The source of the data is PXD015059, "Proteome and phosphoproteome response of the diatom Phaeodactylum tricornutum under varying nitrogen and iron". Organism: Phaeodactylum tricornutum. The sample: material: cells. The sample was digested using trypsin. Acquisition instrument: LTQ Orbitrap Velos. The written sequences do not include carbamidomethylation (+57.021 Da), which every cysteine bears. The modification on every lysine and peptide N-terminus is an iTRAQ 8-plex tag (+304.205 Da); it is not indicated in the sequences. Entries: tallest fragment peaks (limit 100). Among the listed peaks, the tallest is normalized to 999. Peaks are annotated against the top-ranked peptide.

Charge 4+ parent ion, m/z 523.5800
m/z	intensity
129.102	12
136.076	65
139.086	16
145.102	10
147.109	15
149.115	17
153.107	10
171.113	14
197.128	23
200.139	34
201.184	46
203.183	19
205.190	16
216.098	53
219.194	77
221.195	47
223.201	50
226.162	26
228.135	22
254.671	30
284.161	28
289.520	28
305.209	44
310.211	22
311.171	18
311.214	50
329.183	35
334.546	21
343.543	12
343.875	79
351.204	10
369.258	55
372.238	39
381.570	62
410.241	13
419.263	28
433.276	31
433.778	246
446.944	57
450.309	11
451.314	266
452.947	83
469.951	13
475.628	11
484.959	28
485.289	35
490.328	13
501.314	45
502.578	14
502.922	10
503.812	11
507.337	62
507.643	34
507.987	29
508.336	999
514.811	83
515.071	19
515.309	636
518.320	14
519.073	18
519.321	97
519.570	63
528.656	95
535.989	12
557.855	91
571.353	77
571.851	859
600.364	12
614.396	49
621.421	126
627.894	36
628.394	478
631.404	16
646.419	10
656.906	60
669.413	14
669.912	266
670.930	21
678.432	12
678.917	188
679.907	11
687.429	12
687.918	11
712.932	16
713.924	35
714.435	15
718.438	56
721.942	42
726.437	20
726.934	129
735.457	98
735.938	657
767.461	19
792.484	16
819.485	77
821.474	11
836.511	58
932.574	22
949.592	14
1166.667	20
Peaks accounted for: 451.314 (y1) | 226.162 (y1++) | 508.336 (y2) | 254.671 (y2++) | 621.421 (y3) | 311.214 (y3++) | 735.457 (y4) | 836.511 (y5) | 949.592 (y6) | 369.258 (b1++) | 433.778 (b2++) | 515.309 (b3++) | 571.851 (b4++) | 628.394 (b5++) | 678.917 (b6++) | 735.938 (b7++) | 792.484 (b8++) | 490.328 (y2-H2O) | 718.438 (y4-NH3) | 819.485 (y5-NH3) | 410.241 (y5-NH3++) | 932.574 (y6-NH3) | 669.912 (b6-H2O++) | 726.934 (b7-H2O++) | 519.073 (precursor-H2O++++) | 519.321 (precursor-NH3++++) | 171.113 (LG internal) | 200.139 (NL-CO internal) | 216.098 (TN internal) | 228.135 (NL internal) | 136.076 (Imm-Y) | 305.209 (cleaved tag) | 519.570 (precursor-NH3++++ 13C)
Best candidate: KEYILTNLGK
Conf.: 0.99
Molecular formula: C75[13C]21H163N22[15N]3O25 | Monoisotopic mass: 2090.2868 Da | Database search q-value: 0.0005 | Protein: ATP synthase subunit b', chloroplastic (atpF2, A0T0E8) | Position in protein: 56-65 | Protein's organism: Phaeodactylum tricornutum | Precursor neutral mass: 2090.291 Da